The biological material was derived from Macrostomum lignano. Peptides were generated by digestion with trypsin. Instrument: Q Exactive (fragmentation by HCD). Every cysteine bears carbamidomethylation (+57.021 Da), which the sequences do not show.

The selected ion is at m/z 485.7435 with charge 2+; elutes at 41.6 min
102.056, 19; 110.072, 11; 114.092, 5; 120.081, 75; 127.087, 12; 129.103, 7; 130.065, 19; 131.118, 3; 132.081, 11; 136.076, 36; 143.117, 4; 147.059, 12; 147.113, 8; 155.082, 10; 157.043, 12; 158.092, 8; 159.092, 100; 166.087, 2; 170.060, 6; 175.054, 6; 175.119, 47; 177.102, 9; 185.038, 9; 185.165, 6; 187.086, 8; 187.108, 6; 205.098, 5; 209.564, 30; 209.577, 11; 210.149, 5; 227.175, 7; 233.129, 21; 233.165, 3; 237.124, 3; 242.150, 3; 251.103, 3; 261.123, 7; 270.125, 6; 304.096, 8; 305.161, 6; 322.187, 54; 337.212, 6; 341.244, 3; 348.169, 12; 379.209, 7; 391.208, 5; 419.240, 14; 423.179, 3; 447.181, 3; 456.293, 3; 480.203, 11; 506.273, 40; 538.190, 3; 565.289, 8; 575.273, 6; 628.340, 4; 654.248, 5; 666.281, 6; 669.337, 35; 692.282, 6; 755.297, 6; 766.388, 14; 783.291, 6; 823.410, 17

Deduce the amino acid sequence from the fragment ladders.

Neutral precursor mass: 969.472 Da, from m/z 485.7435 at charge 2+.

y-ion ladder, read starting at the C-terminus, from H2O plus a proton (19.018):
y1 175.119: +156.101 = R
y2 322.187: +147.068 = F
y3 419.240: +97.053 = P
y4 506.273: +87.033 = S
y5 669.337: +163.064 = Y
y6 766.388: +97.051 = P
y7 823.410: +57.022 = G
The gap from the last y ion to the whole peptide (MH+) is 147.07, which corresponds to F

matched_peptide = FGPYSPFR; calculated_mass = 969.471 Da.

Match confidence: 0.99
Marked peaks: y1 175.119; y2 322.187; y3 419.240; y4 506.273; y5 669.337; y6 766.388; y7 823.410; b2 205.098; y1-17 158.092; y2-17 305.161; b2-18 187.086; a2 177.102; internal GP-28 127.087; internal GP 155.082; internal PY-28 233.129; internal YS 251.103; internal PY 261.123; Imm-F 120.081; Imm-Y 136.076